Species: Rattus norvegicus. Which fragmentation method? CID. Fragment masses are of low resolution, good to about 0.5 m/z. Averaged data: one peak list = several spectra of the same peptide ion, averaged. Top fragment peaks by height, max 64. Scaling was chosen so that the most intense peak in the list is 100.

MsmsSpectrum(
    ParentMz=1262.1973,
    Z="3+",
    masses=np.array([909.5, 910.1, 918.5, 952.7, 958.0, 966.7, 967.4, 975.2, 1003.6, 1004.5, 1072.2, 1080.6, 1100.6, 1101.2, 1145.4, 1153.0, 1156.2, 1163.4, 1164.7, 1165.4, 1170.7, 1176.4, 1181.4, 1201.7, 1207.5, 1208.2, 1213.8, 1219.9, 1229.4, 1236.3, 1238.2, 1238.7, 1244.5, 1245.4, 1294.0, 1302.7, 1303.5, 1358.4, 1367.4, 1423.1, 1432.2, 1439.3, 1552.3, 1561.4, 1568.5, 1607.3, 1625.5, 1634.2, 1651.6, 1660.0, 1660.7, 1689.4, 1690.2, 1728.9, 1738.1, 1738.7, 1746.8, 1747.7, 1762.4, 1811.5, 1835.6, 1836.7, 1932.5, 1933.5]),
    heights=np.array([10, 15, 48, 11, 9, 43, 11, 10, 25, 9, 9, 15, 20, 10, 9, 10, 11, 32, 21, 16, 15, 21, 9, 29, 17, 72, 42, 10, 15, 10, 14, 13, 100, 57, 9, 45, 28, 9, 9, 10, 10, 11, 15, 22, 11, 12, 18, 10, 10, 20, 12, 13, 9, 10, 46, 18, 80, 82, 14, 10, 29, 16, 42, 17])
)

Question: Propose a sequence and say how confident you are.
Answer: QEAHSEEEEEEEEGHGLPMSLEDEEEEEKDKK, 99%

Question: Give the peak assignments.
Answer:
- 918.5: y15^2+ or b16^2+
- 975.2: b17^2+ or y16^2+
- 1003.6: y17^2+
- 1072.2: y18^2+ or y27-H2O^3+
- 1100.6: y19^2+
- 1145.4: y9-H2O
- 1153.0: y29^3+
- 1163.4: y9
- 1213.8: b31^3+ or y31-H2O^3+
- 1229.4: y21^2+
- 1294.0: y22^2+
- 1302.7: b23-H2O^2+
- 1358.4: y23^2+
- 1423.1: y24^2+
- 1552.3: y26^2+
- 1568.5: b13-NH3
- 1634.2: b28^2+
- 1660.0: y28^2+
- 1728.9: y29^2+
- 1738.7: y14
- 1746.8: b30-H2O^2+
- 1835.6: y15

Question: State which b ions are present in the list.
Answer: b28.

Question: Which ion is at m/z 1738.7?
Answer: m/z 1738.7 corresponds to y14, i.e. the last 14 residues (MSLEDEEEEEKDKK), charge 1+.